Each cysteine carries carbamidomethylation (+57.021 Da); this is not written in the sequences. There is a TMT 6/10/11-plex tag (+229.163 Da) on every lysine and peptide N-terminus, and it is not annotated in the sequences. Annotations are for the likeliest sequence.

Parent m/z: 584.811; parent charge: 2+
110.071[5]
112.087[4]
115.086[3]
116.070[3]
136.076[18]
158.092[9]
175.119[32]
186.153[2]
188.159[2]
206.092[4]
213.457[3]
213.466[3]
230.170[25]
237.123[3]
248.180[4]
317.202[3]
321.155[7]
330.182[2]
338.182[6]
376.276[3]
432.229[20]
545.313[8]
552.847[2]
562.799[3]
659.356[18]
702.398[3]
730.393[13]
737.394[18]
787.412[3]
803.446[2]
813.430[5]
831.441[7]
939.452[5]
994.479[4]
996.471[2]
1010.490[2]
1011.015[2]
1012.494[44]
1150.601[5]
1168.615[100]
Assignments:
y1 175.12
y2 338.18
y6 737.39
b1 317.20
b2 432.23
b3 545.31
b4 659.36
b5 730.39
b6 831.44
y1-NH3 158.09
y2-NH3 321.16
b6-H2O 813.43
a5 702.40
a6 803.45
parent 1168.62
immonium R-NH3 112.09
immonium Y 136.08
cleaved tag 230.17
Peptide call: SDLNATYR
Conf.: secure, 99%
Alternative assignments: -
Modified residues: only the fixed ones | Calculated mass: 1167.6087 Da | Explained intensity: 73% | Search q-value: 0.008 | Precursor neutral mass: 1167.607 Da | Specificity: one end was not made by the enzyme | Order not fixed by the main ion series: none

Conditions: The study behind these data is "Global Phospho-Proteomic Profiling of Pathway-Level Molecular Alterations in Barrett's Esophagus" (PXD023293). The material is from Homo sapiens. Sample conditions: material: esophageal biopsy; multiplexed: Barrett's esophagus, paired adjacent normal and non-Barrett's control biopsies. The proteins underwent trypsin digestion. The instrument was Q Exactive HF-X. Charge deconvolution was applied to those fragments whose charge was readable.